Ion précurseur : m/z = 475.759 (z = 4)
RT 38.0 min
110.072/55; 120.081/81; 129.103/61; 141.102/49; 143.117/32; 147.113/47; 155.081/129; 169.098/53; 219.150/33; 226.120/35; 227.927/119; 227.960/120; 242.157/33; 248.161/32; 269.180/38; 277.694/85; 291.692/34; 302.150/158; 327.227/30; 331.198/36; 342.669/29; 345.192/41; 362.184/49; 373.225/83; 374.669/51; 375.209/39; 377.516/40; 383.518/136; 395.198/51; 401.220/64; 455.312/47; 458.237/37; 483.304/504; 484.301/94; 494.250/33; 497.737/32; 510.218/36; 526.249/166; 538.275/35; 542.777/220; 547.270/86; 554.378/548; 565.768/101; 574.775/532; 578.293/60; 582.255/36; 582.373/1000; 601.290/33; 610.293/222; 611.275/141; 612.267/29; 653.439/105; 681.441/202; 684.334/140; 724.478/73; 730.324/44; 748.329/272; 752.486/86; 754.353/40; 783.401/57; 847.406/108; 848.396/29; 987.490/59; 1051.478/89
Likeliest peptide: IRVNVVAPGFVHTDM[Oxidation]TK
Confidence in the match: 99%
Calculated monoisotopic mass: 1899.0037 Da | Explained intensity: 84% | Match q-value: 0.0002 | Observed mass: 1899.007 Da | Order not shown by the fragments: I1-N4
Peaks accounted for: 582.373 = b5 | 554.378 = a5 | 574.775 = y10²⁺ | 483.304 = b4 | 748.329 = y6 | 610.293 = y11²⁺ | 542.777 = y10-CH4SO²⁺ | 681.441 = b6 | 526.249 = y9²⁺ | 302.150 = PGF internal | 611.275 = y5 | 684.334 = y6-CH4SO | 383.518 = y10³⁺ | 155.081 = PG internal | 847.406 = y7 | 565.768 = y10-H2O²⁺ | 1051.478 = y9 | 547.270 = y5-CH4SO | 752.486 = b7 | 120.081 = Imm-F | 401.220 = PGFV internal | 129.103 = y1-H2O | 578.293 = y11-CH4SO²⁺ | 987.490 = y9-CH4SO | 783.401 = y7-CH4SO | 110.072 = Imm-H | 169.098 = AP internal | 374.669 = y6²⁺ | 395.198 = y3 | 141.102 = AP-CO internal | 147.113 = y1 | 455.312 = a4 | 730.324 = y6-H2O | 510.218 = y4 | 331.198 = y3-CH4SO | 226.120 = APG internal | 538.275 = PGFVH internal | 291.692 = b5²⁺ | 494.250 = y9-CH4SO²⁺ | 242.157 = b4²⁺ | 601.290 = y11-H2O²⁺ | 497.737 = y8²⁺ | 248.161 = y2 | 342.669 = y6-CH4SO²⁺

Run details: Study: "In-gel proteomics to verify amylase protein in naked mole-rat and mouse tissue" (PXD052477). Organisms in this study: Mus musculus and Heterocephalus glaber. Conditions of this sample: extract: in-gel tryptic digest. Cleaved with trypsin. Fragmentation: HCD; instrument: Orbitrap Exploris 480.